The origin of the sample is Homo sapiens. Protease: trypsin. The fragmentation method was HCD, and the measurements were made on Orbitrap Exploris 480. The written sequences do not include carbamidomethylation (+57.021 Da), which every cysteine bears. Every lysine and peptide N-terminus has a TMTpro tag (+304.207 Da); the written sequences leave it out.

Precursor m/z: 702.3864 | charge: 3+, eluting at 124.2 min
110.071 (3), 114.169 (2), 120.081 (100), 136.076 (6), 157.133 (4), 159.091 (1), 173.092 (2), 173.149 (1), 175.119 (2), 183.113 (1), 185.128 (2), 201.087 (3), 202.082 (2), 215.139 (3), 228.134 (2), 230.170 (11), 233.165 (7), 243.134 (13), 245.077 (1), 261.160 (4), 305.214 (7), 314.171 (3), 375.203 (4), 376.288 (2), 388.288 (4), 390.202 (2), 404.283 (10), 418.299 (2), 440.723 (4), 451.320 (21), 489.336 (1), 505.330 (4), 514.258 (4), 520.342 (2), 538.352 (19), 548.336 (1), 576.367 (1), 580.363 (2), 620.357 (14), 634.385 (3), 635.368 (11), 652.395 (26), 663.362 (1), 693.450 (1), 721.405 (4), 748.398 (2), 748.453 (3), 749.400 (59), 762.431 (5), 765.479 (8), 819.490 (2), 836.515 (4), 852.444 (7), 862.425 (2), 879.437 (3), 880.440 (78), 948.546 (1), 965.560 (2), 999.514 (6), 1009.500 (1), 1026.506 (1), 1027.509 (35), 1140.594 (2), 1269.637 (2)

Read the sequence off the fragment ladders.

The 3+ precursor ion, m/z 702.3864, has neutral mass 2104.137 Da.

With water plus a proton (19.018) as the starting point, the y ladder from the C-terminus reads:
y1 451.320: +432.302 = K(+304.21)
y2 538.352: +87.032 = S
y3 652.395: +114.043 = N
y4 765.479: +113.084 = L/I
y5 836.515: +71.036 = A
y6 965.560: +129.045 = E
The gap from the last y ion to the whole peptide (MH+) is 1139.58, which corresponds to unidentified residues

b ladder, starting at 1.007 for a proton, read from the N-terminus:
b1 404.283: +403.276 = V with the terminal +304.21
b2 505.330: +101.047 = T
b3 620.357: +115.027 = D
b4 749.400: +129.043 = E
b5 880.440: +131.040 = M
b6 1027.509: +147.069 = F
b7 1140.594: +113.085 = L/I
b8 1269.637: +129.043 = E

The sequence assigned to this spectrum is VTDEMFLEALNSK, and its computed mass is 2104.137 Da. The masses do not tell L from I, so that choice is not read from the ladders.

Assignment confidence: almost certain, 99%
Labelled peaks:
120.081	immonium F
157.133	AL-CO internal
173.092	EA-CO internal
185.128	AL internal
201.087	EA internal
202.082	NS internal
215.139	LE-CO internal
228.134	LN internal
233.165	FL-CO internal
243.134	LE internal
245.077	DE internal
261.160	FL internal
305.214	whole tag
314.171	LEA internal
376.288	a1+
390.202	FLE internal
404.283	b1+
451.320	y1+
505.330	b2+
520.342	y2-H2O+
538.352	y2+
620.357	b3+
634.385	y3-H2O+
635.368	y3-NH3+
652.395	y3+
721.405	a4+
748.453	y4-NH3+
749.400	b4+
765.479	y4+
819.490	y5-NH3+
836.515	y5+
852.444	a5+
862.425	b5-H2O+
880.440	b5+
965.560	y6+
999.514	a6+
1009.500	b6-H2O+
1027.509	b6+
1140.594	b7+
1269.637	b8+